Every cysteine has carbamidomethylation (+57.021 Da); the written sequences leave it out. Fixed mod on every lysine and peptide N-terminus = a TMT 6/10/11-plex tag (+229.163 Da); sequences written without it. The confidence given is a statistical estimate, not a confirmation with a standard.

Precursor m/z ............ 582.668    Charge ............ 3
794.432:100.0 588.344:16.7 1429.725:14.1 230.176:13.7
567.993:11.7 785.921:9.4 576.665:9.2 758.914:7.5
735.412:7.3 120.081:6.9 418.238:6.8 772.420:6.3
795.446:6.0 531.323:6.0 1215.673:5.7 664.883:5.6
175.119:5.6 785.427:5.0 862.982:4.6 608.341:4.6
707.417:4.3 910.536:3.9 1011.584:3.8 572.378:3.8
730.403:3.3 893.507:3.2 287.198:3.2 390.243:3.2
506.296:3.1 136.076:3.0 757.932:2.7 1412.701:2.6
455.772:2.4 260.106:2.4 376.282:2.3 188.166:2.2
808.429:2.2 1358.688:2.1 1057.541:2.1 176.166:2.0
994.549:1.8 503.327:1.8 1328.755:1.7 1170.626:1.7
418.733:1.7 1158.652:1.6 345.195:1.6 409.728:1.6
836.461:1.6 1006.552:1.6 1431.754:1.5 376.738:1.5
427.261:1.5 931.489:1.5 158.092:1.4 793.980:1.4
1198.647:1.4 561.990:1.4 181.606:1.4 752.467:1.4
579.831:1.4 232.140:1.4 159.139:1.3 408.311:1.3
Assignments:
  175.119 y1 +R
  232.140 y2 +G
  752.467 y4 +YK
  376.738 y4++
  427.261 y5++ +T
  910.536 y6 +G
  455.772 y6++
  1011.584 y7 +T
  506.296 y7++
  1158.652 y8 +F
  579.831 y8++
  1215.673 y9 +G
  608.341 y9++
  1328.755 y10 +L
  664.883 y10++
  730.403 y11++ +M
  287.198 b1 +G
  418.238 b2 +M
  531.323 b3 +L
  588.344 b4 +G
  735.412 b5 +F
  836.461 b6 +T
  757.932 b10++
  158.092 y1-NH3
  572.378 y3-NH3
  893.507 y6-NH3
  994.549 y7-NH3
  1198.647 y9-NH3
  390.243 a2
  503.327 a3
  707.417 a5
  576.665 p-H2O+++
  120.081 imm F
  136.076 imm Y
Match: GMLGFTGTYKGR - 0.99
Modified residues: only the fixed ones
Chemical formula: C73[13C]8H130N18[15N]2O20S
Calculated monoisotopic mass: 1744.9700 Da
Backbone bonds with an ion: 10 of 11
Organism: Escherichia coli
Residues whose order the peaks leave open: Y9-K10

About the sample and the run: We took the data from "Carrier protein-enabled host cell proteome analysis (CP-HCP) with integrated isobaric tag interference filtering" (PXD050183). Species: Escherichia coli. DH5-alpha E. coli grown in LB, lysed, trypsin-digested, TMT-labelled and multiplexed with varying carrier proteome and BSA; analysed on Orbitrap Fusion by data-dependent MS2 or SPS-MS3 with real-time search. Sample conditions: strain: DH5-alpha; material: cell lysate digest; medium: LB broth. Digestion was done with trypsin. Spectra were acquired by HCD fragmentation; the instrument was Orbitrap Fusion.